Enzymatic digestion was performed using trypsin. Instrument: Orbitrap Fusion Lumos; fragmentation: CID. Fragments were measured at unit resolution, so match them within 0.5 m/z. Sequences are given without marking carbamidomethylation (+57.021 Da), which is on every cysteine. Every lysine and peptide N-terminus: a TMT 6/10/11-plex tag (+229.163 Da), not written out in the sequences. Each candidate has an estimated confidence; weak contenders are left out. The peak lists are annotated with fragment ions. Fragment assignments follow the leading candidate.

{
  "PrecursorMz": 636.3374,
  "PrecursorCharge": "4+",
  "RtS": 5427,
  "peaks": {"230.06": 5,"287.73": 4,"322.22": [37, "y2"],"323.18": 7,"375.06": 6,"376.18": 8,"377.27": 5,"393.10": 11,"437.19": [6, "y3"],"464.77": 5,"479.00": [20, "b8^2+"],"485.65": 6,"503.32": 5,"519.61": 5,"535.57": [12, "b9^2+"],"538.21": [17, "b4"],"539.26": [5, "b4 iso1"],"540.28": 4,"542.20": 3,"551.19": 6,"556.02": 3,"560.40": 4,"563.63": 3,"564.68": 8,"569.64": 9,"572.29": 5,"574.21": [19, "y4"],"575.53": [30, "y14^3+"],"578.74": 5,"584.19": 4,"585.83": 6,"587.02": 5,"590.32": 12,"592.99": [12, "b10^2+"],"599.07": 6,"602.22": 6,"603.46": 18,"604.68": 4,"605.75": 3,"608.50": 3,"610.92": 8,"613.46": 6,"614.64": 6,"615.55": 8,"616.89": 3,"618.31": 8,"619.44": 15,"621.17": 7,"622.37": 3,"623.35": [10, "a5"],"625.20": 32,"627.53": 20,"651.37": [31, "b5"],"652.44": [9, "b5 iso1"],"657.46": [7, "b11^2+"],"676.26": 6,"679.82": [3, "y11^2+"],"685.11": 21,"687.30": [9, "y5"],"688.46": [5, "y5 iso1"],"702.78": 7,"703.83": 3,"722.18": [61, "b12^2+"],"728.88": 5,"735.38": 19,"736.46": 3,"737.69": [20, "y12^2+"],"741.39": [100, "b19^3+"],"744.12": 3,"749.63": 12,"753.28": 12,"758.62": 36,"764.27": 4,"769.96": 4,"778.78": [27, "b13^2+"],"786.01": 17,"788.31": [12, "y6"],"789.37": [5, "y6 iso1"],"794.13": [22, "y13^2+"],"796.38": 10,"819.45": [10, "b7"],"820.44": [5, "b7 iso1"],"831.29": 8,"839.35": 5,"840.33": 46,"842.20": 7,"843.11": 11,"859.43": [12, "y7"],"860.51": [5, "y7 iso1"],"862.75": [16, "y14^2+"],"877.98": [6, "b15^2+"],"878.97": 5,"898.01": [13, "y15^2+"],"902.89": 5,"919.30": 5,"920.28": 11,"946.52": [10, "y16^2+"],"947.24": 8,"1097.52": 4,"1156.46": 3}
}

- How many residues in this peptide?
  Peptide length = 21 residues.

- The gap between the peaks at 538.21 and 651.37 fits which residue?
  Observed difference: 113.16. Matching residue: leucine or isoleucine (L/I). Residue mass: 113.08.

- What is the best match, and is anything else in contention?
  GPPGLPAHLDEELQATLHDFR
Certainty: confident, 99%

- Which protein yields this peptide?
  Pulmonary surfactant-associated protein A1 (SFTPA1, Q8IWL2), residues 95 to 115; it is shared, with other genes numbering 1.

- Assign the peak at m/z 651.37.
  m/z 651.37, ion b5, the first 5 residues (GPPGL), charge 1+.

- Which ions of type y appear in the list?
  y2, y3, y4, y5, y6, y7, y11, y12, y13, y14, y15 and y16.